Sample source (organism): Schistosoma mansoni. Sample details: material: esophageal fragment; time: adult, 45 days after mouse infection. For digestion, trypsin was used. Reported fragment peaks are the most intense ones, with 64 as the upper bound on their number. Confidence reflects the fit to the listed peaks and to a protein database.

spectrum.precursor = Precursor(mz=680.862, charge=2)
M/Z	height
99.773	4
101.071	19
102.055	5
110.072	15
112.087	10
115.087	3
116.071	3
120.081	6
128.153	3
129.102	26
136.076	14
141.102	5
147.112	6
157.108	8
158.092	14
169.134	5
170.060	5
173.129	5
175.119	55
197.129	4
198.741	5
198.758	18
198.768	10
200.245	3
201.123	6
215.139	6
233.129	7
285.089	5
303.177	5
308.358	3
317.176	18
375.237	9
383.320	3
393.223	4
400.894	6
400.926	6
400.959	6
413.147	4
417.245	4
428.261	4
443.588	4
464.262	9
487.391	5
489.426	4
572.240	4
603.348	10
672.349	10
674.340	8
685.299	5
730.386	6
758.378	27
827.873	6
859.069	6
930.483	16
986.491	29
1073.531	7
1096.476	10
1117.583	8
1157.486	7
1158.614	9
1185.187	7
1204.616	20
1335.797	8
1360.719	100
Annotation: [(175.119, "y1 +R"), (375.237, "y3 +SL"), (603.348, "y5 +VE"), (1117.583, "y10"), (1204.616, "y11 +S"), (428.261, "b4"), (758.378, "b7 +SNE"), (986.491, "b9 +VE"), (1073.531, "b10 +S"), (157.108, "y1-H2O"), (158.092, "y1-NH3"), (730.386, "a7"), (672.349, "parent-NH3^2"), (1360.719, "parent"), (102.055, "Imm-E"), (112.087, "Imm-R-NH3")]
What it could be:
1. RSALSNEVESLR (99%)
Modifications: none
Matched intensity: 48%
Backbone bonds with an ion: 7 of 11
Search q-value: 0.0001
Taxon: Schistosoma mansoni
Measured neutral mass: 1359.709 Da
Residues the ladder does not order: A3-L4, S5-E7, V8-E9